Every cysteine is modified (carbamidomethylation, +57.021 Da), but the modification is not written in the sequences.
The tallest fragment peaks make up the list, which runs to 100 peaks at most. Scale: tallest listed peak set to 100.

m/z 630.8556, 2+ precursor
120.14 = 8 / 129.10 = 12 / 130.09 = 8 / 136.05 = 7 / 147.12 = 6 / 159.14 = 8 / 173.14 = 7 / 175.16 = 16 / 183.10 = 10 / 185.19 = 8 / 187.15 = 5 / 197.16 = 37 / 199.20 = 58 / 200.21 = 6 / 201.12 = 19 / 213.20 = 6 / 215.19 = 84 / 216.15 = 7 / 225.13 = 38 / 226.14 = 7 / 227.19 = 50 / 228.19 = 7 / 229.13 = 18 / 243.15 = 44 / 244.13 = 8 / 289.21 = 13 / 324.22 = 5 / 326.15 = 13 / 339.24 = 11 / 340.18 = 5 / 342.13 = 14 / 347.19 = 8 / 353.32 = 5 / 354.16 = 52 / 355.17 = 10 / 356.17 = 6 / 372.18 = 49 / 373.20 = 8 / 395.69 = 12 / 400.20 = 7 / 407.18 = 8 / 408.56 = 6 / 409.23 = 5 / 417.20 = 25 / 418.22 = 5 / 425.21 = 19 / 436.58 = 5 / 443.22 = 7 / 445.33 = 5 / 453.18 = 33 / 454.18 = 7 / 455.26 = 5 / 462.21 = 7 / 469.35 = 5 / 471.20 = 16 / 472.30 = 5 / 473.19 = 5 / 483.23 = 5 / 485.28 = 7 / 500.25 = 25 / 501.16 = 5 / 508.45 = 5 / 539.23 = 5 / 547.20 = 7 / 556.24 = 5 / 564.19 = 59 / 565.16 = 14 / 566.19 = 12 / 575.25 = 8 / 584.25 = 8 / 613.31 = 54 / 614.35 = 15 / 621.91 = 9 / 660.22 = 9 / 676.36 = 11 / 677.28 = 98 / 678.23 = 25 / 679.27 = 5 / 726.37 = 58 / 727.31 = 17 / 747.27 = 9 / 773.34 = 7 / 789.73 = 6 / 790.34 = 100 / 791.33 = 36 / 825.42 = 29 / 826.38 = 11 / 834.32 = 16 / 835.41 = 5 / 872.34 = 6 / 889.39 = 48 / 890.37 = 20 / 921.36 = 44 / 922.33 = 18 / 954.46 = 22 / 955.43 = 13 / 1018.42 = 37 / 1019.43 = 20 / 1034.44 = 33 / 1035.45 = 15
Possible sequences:
#1 LLISSATLDAEK [0.90]
Mods: none
Molecular formula: C55H97N13O20
Calculated monoisotopic mass: 1259.6973 Da
Mass error: -0.5 ppm
Bonds covered: 9 of 11
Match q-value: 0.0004
Protein match: RNA helicase (l(2)37Cb, Q9VIZ3)
Residues: 401-412
Residues whose order the peaks leave open: A10-E11
Fragment ions: y1-H2O at 129.10 | y1 at 147.12 | a2 at 199.20 | b2 at 227.19 | y3 at 347.19 | b4-H2O at 409.23 | y4 at 462.21 | y5 at 575.25 | precursor-H2O²⁺ at 621.91 | y6 at 676.36 | y7 at 747.27 | y8 at 834.32 | y8 isotope at 835.41 | y9 at 921.36 | y9 isotope at 922.33 | y10 at 1034.44 | y10 isotope at 1035.45

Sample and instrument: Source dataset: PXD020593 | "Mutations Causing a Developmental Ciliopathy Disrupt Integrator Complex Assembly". Species listed for the study: Drosophila melanogaster and Homo sapiens. The sample: strain: S2. For digestion, trypsin was used. The mass spectrometer used for acquisition was Orbitrap Fusion. Fragment tolerance: 0.5 m/z.